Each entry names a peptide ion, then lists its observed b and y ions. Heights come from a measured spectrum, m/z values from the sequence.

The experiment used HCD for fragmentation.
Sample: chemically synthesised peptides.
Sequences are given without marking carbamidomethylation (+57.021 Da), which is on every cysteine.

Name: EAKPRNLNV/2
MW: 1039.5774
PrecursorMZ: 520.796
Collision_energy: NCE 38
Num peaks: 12
118.086 5 y1
201.087 2 b2
232.129 5 y2
420.756 2 y7++
462.257 4 b8++
615.357 4 y5
696.379 7 b6
712.410 100 y6
809.463 3 b7
840.505 10 y7
911.542 2 y8
923.506 5 b8

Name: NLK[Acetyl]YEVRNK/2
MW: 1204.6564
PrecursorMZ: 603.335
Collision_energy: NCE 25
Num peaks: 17
147.113 6 y1
228.134 21 b2
261.156 8 y2
398.240 69 b3
417.257 17 y3
473.261 2 b7++
489.772 70 y7++
516.325 21 y4
546.314 40 y8++
561.303 6 b4
645.368 29 y5
690.346 9 b5
789.414 5 b6
808.431 100 y6
945.515 7 b7
978.537 62 y7
1059.558 8 b8

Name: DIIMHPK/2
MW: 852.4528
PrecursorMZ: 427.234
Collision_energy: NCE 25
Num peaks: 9
229.118 31 b2
244.166 21 y2
313.178 10 y5++
342.202 6 b3
369.720 2 y6++
381.224 12 y3
512.265 31 y4
610.302 2 b5
625.349 100 y5

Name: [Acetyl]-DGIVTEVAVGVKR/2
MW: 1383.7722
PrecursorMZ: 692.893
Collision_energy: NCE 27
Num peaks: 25
175.119 9 y1
215.066 4 b2
303.214 6 y2
328.150 100 b3
364.742 1 y7++
402.282 5 y3
427.219 46 b4
429.264 2 y8++
459.304 27 y4
479.788 25 y9++
528.266 14 b5
529.322 41 y10++
558.372 17 y5
585.864 4 y11++
614.375 39 y12++
629.409 42 y6
657.309 9 b6
728.478 37 y7
756.377 13 b7
827.415 14 b8
857.520 31 y8
926.483 3 b9
958.568 94 y9
983.504 2 b10
1057.636 62 y10

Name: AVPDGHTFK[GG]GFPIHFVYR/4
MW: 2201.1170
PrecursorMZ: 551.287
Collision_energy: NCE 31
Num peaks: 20
171.113 43 b2
175.119 19 y1
338.182 11 y2
361.193 59 y5++
437.251 20 y3
466.261 46 y7++
539.795 12 y8++
568.306 24 y9++
584.319 100 y4
588.311 10 y13+++
607.318 32 y14+++
645.660 54 y15+++
678.011 95 y16+++
689.375 30 y10++
721.378 76 y5
762.909 24 y11++
813.433 17 y12++
834.462 15 y6
931.515 75 y7
1135.605 15 y9

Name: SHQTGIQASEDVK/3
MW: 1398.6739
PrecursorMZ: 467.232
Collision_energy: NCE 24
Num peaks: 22
147.113 6 y1
225.098 7 b2
246.181 24 y2
256.117 8 b5++
289.145 5 y5++
312.659 12 b6++
324.664 4 y6++
353.157 6 b3
361.208 7 y3
376.688 12 b7++
388.693 10 y7++
412.206 6 b8++
445.235 2 y8++
454.204 5 b4
490.251 9 y4
511.226 94 b5
577.283 48 y5
624.310 64 b6
648.320 100 y6
752.369 11 b7
776.378 33 y7
823.406 2 b8

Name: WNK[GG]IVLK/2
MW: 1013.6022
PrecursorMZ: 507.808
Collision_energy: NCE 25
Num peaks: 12
147.113 92 y1
260.197 86 y2
301.130 22 b2
359.265 43 y3
378.214 8 b5++
472.349 44 y4
543.267 15 b3
656.351 15 b4
714.487 94 y5
755.420 23 b5
828.530 100 y6
868.504 45 b6

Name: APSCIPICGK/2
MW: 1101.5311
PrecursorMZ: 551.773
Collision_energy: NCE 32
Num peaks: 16
147.113 5 y1
169.097 15 b2
204.134 8 y2
256.129 5 b3
364.165 30 y3
416.160 9 b4
477.249 4 y4
516.254 48 y9++
529.244 7 b5
574.302 100 y5
626.297 1 b6
687.386 16 y6
739.381 1 b7
847.416 13 y7
934.448 32 y8
1031.501 2 y9

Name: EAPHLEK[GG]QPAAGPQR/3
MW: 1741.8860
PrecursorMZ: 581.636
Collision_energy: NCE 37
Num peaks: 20
175.119 8 y1
201.087 4 b2
348.693 10 y7++
400.230 6 y3
435.199 6 b4
457.252 28 y4
460.235 1 b7++
528.289 57 y5
548.283 8 b5
599.326 30 y6
677.325 9 b6
696.379 100 y7
723.384 1 y12++
771.910 1 y13++
824.437 3 y8
919.463 3 b7
1047.522 2 b8
1066.575 1 y9
1195.618 1 y10
1308.702 1 y11